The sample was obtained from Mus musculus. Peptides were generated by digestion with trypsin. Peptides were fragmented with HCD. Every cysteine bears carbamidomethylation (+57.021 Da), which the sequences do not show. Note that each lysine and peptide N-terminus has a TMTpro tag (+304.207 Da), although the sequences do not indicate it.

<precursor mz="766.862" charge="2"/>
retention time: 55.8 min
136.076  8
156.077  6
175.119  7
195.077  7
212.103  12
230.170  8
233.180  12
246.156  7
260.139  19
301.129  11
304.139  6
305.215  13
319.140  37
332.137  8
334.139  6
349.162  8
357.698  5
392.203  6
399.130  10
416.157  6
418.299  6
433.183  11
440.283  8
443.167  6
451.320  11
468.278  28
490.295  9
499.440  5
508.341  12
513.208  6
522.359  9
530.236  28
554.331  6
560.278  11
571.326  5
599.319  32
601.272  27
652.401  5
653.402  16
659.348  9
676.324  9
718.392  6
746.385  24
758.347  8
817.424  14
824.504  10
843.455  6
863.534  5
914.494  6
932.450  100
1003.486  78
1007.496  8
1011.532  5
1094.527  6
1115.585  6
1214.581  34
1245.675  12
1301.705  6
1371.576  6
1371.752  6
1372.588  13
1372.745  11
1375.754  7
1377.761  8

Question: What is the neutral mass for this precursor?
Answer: Applying (m/z − 1.00728) × 2 yields 1531.709 Da.

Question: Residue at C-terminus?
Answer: Tyrosine (Y).

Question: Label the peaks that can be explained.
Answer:
136.08 imm Y
212.10 int. PN
301.13 y2-H2O
305.22 intact tag
319.14 y2
334.14 int. FAD
349.16 int. PNH
416.16 y3-NH3
433.18 y3
440.28 a1
468.28 b1
513.21 y4-NH3
530.24 y4
571.33 a2
599.32 b2
601.27 y5
676.32 b9++
718.39 a3
746.39 b3
758.35 prec-NH3++
817.42 b4
932.45 b5
1003.49 b6
1214.58 b8

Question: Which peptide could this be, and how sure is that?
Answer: YMFADAPNHY
Match probability: 0.99